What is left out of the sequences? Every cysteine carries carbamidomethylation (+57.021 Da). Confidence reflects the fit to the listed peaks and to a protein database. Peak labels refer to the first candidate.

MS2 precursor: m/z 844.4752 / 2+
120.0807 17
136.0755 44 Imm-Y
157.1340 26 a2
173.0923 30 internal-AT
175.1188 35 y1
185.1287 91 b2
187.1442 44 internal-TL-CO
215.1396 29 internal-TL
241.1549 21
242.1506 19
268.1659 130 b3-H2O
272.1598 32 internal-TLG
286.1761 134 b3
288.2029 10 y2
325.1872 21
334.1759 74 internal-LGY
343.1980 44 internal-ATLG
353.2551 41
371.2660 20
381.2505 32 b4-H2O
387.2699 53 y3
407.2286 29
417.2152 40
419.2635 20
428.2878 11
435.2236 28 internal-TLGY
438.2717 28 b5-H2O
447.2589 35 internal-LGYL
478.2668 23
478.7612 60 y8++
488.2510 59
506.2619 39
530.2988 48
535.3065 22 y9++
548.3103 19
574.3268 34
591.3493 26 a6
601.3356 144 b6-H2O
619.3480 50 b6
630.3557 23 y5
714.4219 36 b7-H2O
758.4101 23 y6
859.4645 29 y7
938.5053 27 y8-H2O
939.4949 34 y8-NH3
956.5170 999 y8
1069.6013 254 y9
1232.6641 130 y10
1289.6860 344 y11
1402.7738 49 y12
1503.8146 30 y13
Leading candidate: IATLGYLPTQQDVLR - very high, 99%
Mods: none
Chemical formula: C76H126N20O23
Share of listed intensity explained: 87%
Observed mass: 1686.936 Da
Order not fixed by the main ion series: I1-A2, Q11-D12

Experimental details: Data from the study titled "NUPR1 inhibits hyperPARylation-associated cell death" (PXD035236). Material from Homo sapiens was analysed. The sample: strain: MiaPaCa-2; material: cell lysate immunoprecipitate; genotype: GFP-NUPR1 overexpression; treatment: glucose starvation; time: 24 h; extract: anti-GFP immunoprecipitation (GFP-Trap). Proteolysis was carried out with trypsin. Measured on Q Exactive Plus (HCD).